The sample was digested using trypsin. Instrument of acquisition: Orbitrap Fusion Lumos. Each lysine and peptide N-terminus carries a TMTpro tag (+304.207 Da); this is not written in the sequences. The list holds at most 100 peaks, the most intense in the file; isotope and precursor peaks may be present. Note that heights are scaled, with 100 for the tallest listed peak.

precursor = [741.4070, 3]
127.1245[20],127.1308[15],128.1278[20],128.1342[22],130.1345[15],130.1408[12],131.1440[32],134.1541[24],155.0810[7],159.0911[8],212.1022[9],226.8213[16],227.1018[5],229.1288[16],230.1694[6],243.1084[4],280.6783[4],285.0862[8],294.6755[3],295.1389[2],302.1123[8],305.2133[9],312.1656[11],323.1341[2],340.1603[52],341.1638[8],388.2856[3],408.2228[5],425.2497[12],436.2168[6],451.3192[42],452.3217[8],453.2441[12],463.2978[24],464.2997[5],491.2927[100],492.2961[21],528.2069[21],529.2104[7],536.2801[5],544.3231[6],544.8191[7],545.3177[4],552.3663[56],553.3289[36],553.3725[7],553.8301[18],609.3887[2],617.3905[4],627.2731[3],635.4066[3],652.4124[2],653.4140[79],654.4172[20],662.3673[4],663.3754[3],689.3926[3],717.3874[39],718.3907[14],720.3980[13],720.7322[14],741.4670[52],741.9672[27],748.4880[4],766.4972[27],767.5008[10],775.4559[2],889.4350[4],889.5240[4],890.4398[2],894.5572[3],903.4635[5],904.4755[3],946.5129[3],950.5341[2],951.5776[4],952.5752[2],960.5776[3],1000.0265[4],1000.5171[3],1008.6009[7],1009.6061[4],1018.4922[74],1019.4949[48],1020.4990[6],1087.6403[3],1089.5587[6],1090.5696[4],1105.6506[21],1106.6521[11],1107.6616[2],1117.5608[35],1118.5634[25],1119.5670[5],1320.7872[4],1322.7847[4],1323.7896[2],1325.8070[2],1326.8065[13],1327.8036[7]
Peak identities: 127.1245: reporter ion, 127.1308: reporter ion, 128.1278: reporter ion, 128.1342: reporter ion, 130.1345: reporter ion, 130.1408: reporter ion, 131.1440: reporter ion, 134.1541: reporter ion, 155.0810: int PG, 159.0911: W immonium, 212.1022: int PGG, 227.1018: int PE, 243.1084: int GGQ, 302.1123: int WD, 305.2133: whole tag, 340.1603: int PGGQ, 341.1638: int PGGQ isotope, 451.3192: y1, 452.3217: y1 isotope, 453.2441: int PGGQL, 463.2978: a1, 464.2997: a1 isotope, 491.2927: b1, 492.2961: b1 isotope, 528.2069: int PEWD, 529.2104: int PEWD isotope, 544.3231: y8-H2O++, 544.8191: y8-NH3++, 545.3177: y8-NH3++ isotope, 552.3663: y2, 553.3289: y8++, 553.3725: y2 isotope, 553.8301: y8++ isotope, 627.2731: int PEWDV, 635.4066: y3-H2O, 653.4140: y3, 654.4172: y3 isotope, 689.3926: a3, 717.3874: b3, 718.3907: b3 isotope, 748.4880: y4-H2O, 766.4972: y4, 767.5008: y4 isotope, 894.5572: y5, 903.4635: b4, 951.5776: y6, 952.5752: y6 isotope, 1008.6009: y7, 1009.6061: y7 isotope, 1018.4922: b5, 1019.4949: b5 isotope, 1020.4990: b5 2nd isotope, 1087.6403: y8-H2O, 1089.5587: a6, 1090.5696: a6 isotope, 1105.6506: y8, 1106.6521: y8 isotope, 1107.6616: y8 2nd isotope, 1117.5608: b6, 1118.5634: b6 isotope, 1119.5670: b6 2nd isotope
Plausible peptides:
* WPEWDVPGGQLTTK, firm
Modifications: only the fixed ones | Calculated mass: 2221.2028 Da | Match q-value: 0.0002 | Precursor neutral mass: 2221.199 Da | Residues the ladder does not order: P2-E3